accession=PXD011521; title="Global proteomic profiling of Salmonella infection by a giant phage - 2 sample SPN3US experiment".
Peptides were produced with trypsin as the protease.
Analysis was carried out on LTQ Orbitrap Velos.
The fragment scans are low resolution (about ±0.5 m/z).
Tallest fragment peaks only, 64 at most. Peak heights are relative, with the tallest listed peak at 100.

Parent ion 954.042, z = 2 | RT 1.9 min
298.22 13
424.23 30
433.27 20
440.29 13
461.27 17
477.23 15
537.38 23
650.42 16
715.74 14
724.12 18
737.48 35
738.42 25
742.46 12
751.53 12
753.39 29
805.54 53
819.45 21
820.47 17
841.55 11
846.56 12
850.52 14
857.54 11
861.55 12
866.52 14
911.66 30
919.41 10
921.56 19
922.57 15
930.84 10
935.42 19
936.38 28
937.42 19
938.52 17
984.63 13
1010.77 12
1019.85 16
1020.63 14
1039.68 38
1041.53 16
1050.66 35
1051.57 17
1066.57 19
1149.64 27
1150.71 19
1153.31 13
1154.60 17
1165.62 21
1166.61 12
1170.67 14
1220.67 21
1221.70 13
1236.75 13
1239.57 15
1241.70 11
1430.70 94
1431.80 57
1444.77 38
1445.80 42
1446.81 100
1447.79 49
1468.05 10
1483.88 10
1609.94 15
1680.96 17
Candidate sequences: no confident match
Precursor neutral mass: 1906.069 Da